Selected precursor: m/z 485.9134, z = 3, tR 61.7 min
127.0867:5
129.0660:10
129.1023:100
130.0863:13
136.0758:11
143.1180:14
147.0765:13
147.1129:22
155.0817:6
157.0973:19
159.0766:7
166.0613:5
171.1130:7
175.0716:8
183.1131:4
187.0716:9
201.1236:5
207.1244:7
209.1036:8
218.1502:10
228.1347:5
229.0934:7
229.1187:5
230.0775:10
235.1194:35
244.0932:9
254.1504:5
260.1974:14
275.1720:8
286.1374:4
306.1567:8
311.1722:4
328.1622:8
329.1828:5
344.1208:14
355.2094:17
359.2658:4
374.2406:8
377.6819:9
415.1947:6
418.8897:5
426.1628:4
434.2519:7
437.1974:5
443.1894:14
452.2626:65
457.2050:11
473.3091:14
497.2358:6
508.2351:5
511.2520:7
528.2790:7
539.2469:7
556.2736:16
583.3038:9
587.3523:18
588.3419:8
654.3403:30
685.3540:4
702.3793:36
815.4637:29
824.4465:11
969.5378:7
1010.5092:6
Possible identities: {"SSTGLGEGIAMPHAK": 0.99}
Molecular formula: C61H102N18O21S
Monoisotopic mass: 1454.7188 Da
Precursor mass error: -0.3 ppm
Share of listed intensity explained: 43%
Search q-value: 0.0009
Source protein: Phosphoenolpyruvate-dependent sugar phosphotransferase system, EIIA 2 (fruA, D5RB98)
Species: Fusobacterium nucleatum
Order not fixed by the main ion series: T3-L5, G6-E7, G8-I9
Identified fragments: y1+ (147.11), y2+ (218.15), y3+ (355.21), y4+ (452.26), y5+ (583.30), y6+ (654.34), y8+ (824.45), y10+ (1010.51), b2+ (175.07), y1-H2O+ (129.10), y1-NH3+ (130.09), y2-NH3+ (201.12), y4-H2O+ (434.25), a2+ (147.08), internal GLG (228.13), internal GEG (244.09), internal PHA (306.16), internal TGLG (329.18), internal AMPH (437.20)
Looks chimeric with: GVLDNNVIK, charge 2, m/z 486.28; its peaks: b2+ (157.10), y2+ (260.20), y3+ (359.27), y4+ (473.31), y5+ (587.35), y6+ (702.38), y7+ (815.46)

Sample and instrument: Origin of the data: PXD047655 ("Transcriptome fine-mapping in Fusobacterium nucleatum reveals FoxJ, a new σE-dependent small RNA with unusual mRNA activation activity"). Material from Fusobacterium nucleatum subsp. nucleatum ATCC 23726 was analysed. Conditions of this sample: strain: ATCC 23726; material: cells; genome: NZ_CP028109.1. The protease here was trypsin. Fragmentation: HCD; instrument: Orbitrap Fusion.